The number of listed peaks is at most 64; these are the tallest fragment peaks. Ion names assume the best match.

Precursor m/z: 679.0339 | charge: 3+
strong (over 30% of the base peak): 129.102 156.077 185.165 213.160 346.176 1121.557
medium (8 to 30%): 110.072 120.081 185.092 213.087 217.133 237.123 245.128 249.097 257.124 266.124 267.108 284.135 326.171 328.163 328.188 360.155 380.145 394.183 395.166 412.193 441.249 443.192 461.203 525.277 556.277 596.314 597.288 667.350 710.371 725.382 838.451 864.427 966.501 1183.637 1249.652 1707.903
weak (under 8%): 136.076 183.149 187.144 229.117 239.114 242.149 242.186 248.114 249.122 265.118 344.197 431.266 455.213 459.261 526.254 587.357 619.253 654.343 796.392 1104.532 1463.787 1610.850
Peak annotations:
156.077,y(1) +H
284.135,y(2) +Q
412.193,y(3) +Q
525.277,y(4) +I
596.314,y(5) +A
667.350,y(6) +A
796.392,y(7) +E
1121.557,y(10) +PLD
1249.652,y(11) +K
1463.787,y(13) +TI
1610.850,y(14) +F
1707.903,y(15) +P
213.160,b(2) +VL
328.188,b(3) +D
266.124,y(2)-H2O
267.108,y(2)-NH3
394.183,y(3)-H2O
395.166,y(3)-NH3
1104.532,y(10)-NH3
185.165,a(2)
185.092,DP-CO internal
213.087,DP internal
217.133,PF-CO internal
229.117,LD internal
242.149,IQ internal
242.186,IK internal
245.128,PF internal
249.122,FT internal
257.124,QQ internal
326.171,LDP internal
328.163,PFT-H2O internal
346.176,PFT internal
360.155,DPF internal
455.213,PLDE internal
459.261,PFTI internal
461.203,DPFT internal
587.357,PFTIK internal
597.288,PLDEAA internal
110.072,imm H
120.081,imm F
First choice: VLDPFTIKPLDEAAIQQH (0.99)
Calculated mass: 2034.0786 Da | Share of listed intensity explained: 72% | Backbone bonds with an ion: 13 of 17 | Precursor neutral mass: 2034.080 Da

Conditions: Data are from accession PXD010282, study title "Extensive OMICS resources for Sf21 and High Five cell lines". Species listed for the study: Spodoptera frugiperda and Trichoplusia ni. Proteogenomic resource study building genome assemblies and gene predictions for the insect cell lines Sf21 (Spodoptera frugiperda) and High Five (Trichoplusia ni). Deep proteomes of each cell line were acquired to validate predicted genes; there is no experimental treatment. The sample: strain: Sf21; material: cells; extract: tryptic peptides, high pH reversed-phase prefractionated; method: MaxQuant Andromeda peak list, HCD FTMS. Protein cleavage by trypsin. Charge deconvolution was applied to those fragments whose charge was readable.